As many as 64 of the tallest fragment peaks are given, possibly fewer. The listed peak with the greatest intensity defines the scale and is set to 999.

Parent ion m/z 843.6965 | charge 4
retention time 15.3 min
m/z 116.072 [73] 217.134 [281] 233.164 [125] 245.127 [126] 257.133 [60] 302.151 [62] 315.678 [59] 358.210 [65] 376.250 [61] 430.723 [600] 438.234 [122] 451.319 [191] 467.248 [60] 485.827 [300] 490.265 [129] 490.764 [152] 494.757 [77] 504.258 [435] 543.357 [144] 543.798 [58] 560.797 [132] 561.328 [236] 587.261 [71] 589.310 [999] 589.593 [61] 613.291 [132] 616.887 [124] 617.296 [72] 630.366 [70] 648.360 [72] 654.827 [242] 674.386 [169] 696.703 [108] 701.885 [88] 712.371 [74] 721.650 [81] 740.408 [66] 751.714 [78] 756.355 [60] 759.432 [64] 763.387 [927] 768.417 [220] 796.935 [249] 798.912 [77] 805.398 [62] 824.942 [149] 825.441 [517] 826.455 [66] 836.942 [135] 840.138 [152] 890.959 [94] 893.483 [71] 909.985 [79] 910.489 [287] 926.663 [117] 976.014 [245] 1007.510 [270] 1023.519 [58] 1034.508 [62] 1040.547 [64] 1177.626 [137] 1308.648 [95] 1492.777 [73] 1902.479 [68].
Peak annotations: 451.319: y(1) +K[TMTpro] | 485.827: y(3)^2 +SK[TMTpro] | 616.887: y(5)^2 +FD | 674.386: y(6)^2 +D | 768.417: y(8)^2 +GM | 796.935: y(9)^2 +G | 825.441: y(10)^2 +G | 910.489: y(12)^2 +GL | 976.014: y(13)^2 +M | 376.250: b(1) +[TMTpro]-A | 561.328: b(3) +GQ | 648.360: b(4) +S | 763.387: b(5) +D | 1007.510: b(7) +PF | 1177.626: b(9) +LG | 1308.648: b(10) +M | 302.151: internal LGM | 358.210: internal PFL
Proposed peptide: [TMTpro]-AGQSDPFLGMIMGLGGGMDFDSK[TMTpro]K[TMTpro] (0.99)
Modified residues: a TMTpro tag on the N-terminus, a TMTpro tag on K23 and a TMTpro tag on K24 | Intensity explained: 40% | Backbone bonds with an ion: 16 of 23 | Organism: Homo sapiens | Measured neutral mass: 3370.757 Da | Order taken from the database: G2-Q3, P6-F7, L8-G9, G13-L14, G17-M18, F20-D21, S22-K23

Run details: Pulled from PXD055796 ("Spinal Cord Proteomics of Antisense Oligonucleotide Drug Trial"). This sample is of Homo sapiens origin. Urea lysis, LysC/trypsin digestion, HLB desalting, TMT labelling with a pooled internal standard per batch, high-pH reversed-phase offline fractionation, nano C18 180-min gradient, data-dependent HCD MS/MS on Orbitrap Astral. The sample: run type: fraction series; material: spinal cord tissue; extract: high-pH reversed-phase peptide fraction; fraction: 28. The peptides result from digestion with trypsin. Acquired on Orbitrap Astral with HCD.